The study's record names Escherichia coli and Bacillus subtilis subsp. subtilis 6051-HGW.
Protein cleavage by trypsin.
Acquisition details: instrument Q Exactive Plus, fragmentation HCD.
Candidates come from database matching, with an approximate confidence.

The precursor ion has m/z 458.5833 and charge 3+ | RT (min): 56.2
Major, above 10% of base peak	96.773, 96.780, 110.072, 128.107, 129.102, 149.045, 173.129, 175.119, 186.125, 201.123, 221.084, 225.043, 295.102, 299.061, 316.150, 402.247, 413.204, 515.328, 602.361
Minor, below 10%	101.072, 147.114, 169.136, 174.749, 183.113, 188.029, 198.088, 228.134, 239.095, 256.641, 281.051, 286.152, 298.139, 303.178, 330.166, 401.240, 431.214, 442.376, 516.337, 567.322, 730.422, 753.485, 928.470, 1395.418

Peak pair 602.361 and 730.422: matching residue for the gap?
That is a gap of 128.061, so it matches glutamine (Q) (residue mass 128.059).

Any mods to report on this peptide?
No reportable modification.

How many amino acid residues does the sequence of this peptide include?
Number of residues: 12.

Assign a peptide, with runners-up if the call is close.
VTDITNQSIVQR (confidence 99%)

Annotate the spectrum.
{"y1 +R": 175.119, "y2 +Q": 303.178, "y3 +V": 402.247, "y4 +I": 515.328, "y5 +S": 602.361, "y6 +Q": 730.422, "b2 +VT": 201.123, "b3 +D": 316.150, "y2-NH3": 286.152, "b2-H2O": 183.113, "b3-H2O": 298.139, "a2": 173.129, "int(VQ)": 228.134, "int(TDI)": 330.166, "int(TDIT)": 431.214, "imm. Q": 101.072}

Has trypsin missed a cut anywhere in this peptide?
It has none.

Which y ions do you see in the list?
y1, y2, y3, y4, y5 and y6.

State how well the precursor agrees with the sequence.
The computed m/z is 458.5843; the error is therefore -2.2 ppm.

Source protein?
Acetolactate synthase small subunit (ilvH, P37252, Bacillus subtilis), residues 74 to 85.